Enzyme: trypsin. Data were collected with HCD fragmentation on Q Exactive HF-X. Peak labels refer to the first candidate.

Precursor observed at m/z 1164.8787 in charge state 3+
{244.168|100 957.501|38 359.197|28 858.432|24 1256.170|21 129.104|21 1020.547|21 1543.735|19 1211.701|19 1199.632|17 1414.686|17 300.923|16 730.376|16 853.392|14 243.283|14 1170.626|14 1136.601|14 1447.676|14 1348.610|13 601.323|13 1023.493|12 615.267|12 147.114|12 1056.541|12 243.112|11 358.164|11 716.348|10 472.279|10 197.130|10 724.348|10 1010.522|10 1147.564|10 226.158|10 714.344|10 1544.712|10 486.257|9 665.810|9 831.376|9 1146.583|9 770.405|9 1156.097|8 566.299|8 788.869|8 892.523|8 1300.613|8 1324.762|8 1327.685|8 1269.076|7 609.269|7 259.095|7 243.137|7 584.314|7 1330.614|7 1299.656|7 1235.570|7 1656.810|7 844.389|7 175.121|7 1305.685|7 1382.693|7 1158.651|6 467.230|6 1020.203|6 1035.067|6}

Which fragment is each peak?
* 129.104 = y1-H2O
* 147.114 = y1
* 226.158 = y2-H2O
* 243.137 = int IE
* 244.168 = y2
* 259.095 = int EE
* 358.164 = int VEE
* 359.197 = y3
* 472.279 = y4
* 486.257 = b4
* 601.323 = y5
* 609.269 = b11-H2O 2+
* 665.810 = b12-H2O 2+
* 716.348 = b6
* 724.348 = b13 2+
* 730.376 = y6
* 788.869 = b14 2+
* 831.376 = b7
* 844.389 = b15-H2O 2+
* 853.392 = b15 2+
* 858.432 = y7
* 957.501 = y8
* 1056.541 = y9
* 1170.626 = y10
* 1299.656 = y11
* 1330.614 = b12-H2O
* 1348.610 = b12
* 1414.686 = y12
* 1447.676 = b13
* 1543.735 = y13
* 1656.810 = y14

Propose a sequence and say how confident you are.
DEKITEDSDTTLVEEMIEDENVVQEEIDPK - highly likely, 90%

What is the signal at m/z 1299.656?
Peak m/z 1299.656 -> y11: the last 11 residues (ENVVQEEIDPK), charge 1+.